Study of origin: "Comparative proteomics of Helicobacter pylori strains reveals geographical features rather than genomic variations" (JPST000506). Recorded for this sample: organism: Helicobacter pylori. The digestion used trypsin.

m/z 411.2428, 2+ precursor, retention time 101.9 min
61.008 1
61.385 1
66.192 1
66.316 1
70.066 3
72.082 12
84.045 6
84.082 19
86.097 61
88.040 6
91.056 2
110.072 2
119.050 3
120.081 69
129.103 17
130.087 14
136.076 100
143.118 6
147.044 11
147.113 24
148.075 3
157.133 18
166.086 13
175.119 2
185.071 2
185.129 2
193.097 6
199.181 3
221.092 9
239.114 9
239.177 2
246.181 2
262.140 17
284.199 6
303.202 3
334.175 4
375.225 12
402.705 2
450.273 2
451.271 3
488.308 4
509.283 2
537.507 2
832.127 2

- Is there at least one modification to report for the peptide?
  No modifications to list.

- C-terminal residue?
  Lysine [K].

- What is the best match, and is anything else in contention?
  YGLLLDK
Est. probability: 0.99
Other contenders: none

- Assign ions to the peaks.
  147.11 y(1); 262.14 y(2); 375.23 y(3); 488.31 y(4); 221.09 b(2); 334.18 b(3); 129.10 y(1)-18; 130.09 y(1)-17; 193.10 a(2); 284.20 internal GLL; 84.08 imm. K-17; 86.10 imm. L/I; 88.04 imm. D; 136.08 imm. Y

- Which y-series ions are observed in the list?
  y1, y2, y3 and y4.

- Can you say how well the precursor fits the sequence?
  Theoretical m/z 411.2420; mass error +1.9 ppm.